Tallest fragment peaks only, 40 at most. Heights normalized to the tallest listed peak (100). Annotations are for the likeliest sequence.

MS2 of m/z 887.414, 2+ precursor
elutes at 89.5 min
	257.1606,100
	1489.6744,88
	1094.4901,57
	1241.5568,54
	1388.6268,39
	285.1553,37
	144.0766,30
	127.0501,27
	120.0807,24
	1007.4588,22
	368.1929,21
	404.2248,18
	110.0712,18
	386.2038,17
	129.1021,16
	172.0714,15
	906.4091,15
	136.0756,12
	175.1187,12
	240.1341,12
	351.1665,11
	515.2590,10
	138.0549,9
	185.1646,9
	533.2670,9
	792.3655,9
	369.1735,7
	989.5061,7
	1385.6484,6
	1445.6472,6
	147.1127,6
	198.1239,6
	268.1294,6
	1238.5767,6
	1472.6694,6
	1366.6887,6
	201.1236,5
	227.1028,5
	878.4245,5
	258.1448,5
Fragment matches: imm(F) 120.0807; a1+ 144.0766; b1+ 172.0714; y1+ 175.1187; a2+ 257.1606; b2-NH3+ 268.1294; b2+ 285.1553; b3-H2O+ 368.1929; b3-NH3+ 369.1735; b3+ 386.2038; y4+ 404.2248; b4-H2O+ 515.2590; b4+ 533.2670; y7+ 792.3655; y8+ 906.4091; y9+ 1007.4588; y10+ 1094.4901; b10+ 1241.5568; y12+ 1388.6268; y13+ 1489.6744
Sequences that fit:
1. (cam)-NITFFSTNC(cam)VEGTAR (very likely, 85%)
Chemical formula: C75H116N22O26S
Theoretical neutral mass: 1772.8152 Da
Cleavages seen: 11 of 14
Species: Bos taurus
Neutral mass: 1772.813 Da
Stretches of unproven order: C9-V10, G12-A14

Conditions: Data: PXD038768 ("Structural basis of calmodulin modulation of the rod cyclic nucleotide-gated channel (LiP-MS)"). The origin of the sample is Bos taurus. Sample details: material: rod outer segment membranes. Enzymatic digestion was performed using trypsin. The mass spectrometer used was Orbitrap Exploris 480, with HCD as the fragmentation method.